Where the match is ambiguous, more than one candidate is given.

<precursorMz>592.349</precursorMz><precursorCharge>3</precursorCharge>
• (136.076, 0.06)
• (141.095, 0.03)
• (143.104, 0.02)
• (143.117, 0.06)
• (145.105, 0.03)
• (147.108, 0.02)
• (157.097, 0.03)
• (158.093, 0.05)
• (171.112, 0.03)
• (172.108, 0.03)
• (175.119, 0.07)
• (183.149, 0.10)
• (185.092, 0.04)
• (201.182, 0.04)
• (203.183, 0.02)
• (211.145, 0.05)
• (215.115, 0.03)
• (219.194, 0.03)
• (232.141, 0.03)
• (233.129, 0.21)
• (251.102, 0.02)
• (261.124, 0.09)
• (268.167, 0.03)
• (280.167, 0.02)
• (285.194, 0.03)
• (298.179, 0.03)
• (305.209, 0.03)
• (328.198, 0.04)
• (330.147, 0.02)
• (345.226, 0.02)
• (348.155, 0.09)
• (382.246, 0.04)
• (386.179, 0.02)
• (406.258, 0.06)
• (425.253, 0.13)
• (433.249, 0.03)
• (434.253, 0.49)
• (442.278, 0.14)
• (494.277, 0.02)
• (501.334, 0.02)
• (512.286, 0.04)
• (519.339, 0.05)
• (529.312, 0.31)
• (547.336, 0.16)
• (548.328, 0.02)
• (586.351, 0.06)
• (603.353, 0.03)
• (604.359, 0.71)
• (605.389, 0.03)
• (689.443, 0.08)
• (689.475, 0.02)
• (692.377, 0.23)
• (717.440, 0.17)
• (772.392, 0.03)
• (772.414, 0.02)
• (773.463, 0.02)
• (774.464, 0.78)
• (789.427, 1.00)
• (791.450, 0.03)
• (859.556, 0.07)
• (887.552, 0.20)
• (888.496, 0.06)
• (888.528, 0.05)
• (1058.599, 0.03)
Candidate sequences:
1. (+304.21)-ELGIGIVPYSPLGR	firm
Chemical formula: C75[13C]7H135N20[15N]O22 | Backbone bonds with an ion: 13 of 13 | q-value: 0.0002 | Precursor neutral mass: 1774.025 Da | Order not shown by the fragments: none
Fragment assignments:
mz,ion
175.119,y1
232.141,y2
345.226,y3
442.278,y4
529.312,y5
692.377,y6
789.427,y7
888.496,y8
1058.599,y10
586.351,y11++
434.253,b1
547.336,b2
604.359,b3
717.440,b4
774.464,b5
887.552,b6
158.093,y1-NH3
215.115,y2-NH3
328.198,y3-NH3
425.253,y4-NH3
512.286,y5-NH3
772.392,y7-NH3
406.258,a1
519.339,a2
859.556,a6
143.117,int(LG-CO)
157.097,int(SP-CO)
171.112,int(LG)
183.149,int(PL-CO)
185.092,int(SP)
211.145,int(PL)
233.129,int(PY-CO)
251.102,int(YS)
261.124,int(PY)
268.167,int(PLG)
280.167,int(SPL-H2O)
298.179,int(SPL)
330.147,int(PYS-H2O)
348.155,int(PYS)
136.076,immonium Y

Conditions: The biological source of the sample is Arachis hypogaea. Recorded for this sample: run type: fraction series; material: shell; extract: high-pH reversed-phase peptide fraction; itraq channels: mixed treatment conditions. Proteolysis: trypsin. Data were collected on TripleTOF 5600.